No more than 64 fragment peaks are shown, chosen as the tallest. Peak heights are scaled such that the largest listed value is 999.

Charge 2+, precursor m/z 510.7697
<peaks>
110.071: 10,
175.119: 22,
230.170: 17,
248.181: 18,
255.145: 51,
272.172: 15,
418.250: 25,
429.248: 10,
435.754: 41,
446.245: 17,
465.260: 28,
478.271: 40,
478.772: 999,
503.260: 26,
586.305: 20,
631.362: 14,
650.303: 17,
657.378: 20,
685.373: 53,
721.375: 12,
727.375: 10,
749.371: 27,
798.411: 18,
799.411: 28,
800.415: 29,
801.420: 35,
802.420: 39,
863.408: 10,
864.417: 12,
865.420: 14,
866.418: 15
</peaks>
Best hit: [TMT6plex]-SEM[Oxidation]GVPR [highly likely]
PTMs: a TMT 6/10/11-plex tag on the N-terminus and oxidation on M3 | Elemental formula: C39[13C]4H74N11[15N]O14S | Calculated monoisotopic mass: 1019.5273 Da | Precursor mass error: -2.4 ppm | Explained intensity: 75% | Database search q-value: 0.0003 | Measured neutral mass: 1019.525 Da | Residues the ladder does not order: S1-E2, M3-G4
Fragment annotation: 175.119: y1 | 230.170: cleaved tag | 255.145: y2-NH3 | 272.172: y2 | 418.250: a2 | 446.245: b2 | 478.772: precursor-CH4SO++ | 586.305: b4-CH4SO | 650.303: b4 | 685.373: b5-CH4SO | 721.375: a5 | 749.371: b5

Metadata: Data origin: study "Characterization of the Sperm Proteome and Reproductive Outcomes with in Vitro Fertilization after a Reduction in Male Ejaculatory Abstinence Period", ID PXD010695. Species: Homo sapiens. Conditions of this sample: material: sperm from semen; clinical group: normal. Protein digestion was performed with trypsin. MS instrument: Orbitrap Fusion | fragmentation: HCD.